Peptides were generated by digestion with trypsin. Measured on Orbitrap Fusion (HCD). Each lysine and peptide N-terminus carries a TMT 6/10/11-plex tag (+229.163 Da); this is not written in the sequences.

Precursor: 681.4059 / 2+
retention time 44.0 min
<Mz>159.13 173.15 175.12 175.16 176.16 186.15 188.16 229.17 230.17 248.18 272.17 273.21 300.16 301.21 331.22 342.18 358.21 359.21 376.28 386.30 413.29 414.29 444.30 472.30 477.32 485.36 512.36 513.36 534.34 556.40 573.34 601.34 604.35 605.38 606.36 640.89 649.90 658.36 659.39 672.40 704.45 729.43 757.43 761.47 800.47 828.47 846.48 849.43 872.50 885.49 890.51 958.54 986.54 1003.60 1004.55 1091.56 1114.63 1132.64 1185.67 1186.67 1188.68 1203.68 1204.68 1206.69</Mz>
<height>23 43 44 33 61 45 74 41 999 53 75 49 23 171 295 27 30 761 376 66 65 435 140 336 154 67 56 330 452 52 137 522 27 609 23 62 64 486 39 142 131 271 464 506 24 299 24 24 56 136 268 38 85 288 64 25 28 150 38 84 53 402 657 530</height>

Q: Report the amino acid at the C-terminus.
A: Lysine, i.e. K.

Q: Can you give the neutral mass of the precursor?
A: 1360.797 Da, the result of (m/z minus 1.00728) times 2.

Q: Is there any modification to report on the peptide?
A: No, there is none to report.

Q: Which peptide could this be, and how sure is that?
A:
  ELEGVAGTK 99%

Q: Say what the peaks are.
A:
* 230.17 = whole tag
* 300.16 = internal LEG
* 331.22 = a1
* 359.21 = b1
* 376.28 = y1
* 444.30 = a2
* 472.30 = b2
* 477.32 = y2
* 534.34 = y3
* 573.34 = a3
* 601.34 = b3
* 605.38 = y4
* 658.36 = b4
* 672.40 = p-H2O^2
* 704.45 = y5
* 729.43 = a5
* 757.43 = b5
* 761.47 = y6
* 800.47 = a6
* 828.47 = b6
* 872.50 = y7-H2O
* 885.49 = b7
* 890.51 = y7
* 958.54 = a8
* 986.54 = b8
* 1003.60 = y8

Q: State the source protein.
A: RE08455p (CG4752, Q8MS45), residues 154 to 162 (other genes whose proteins hold it: 1).

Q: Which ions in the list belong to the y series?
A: y1, y2, y3, y4, y5, y6, y7 and y8.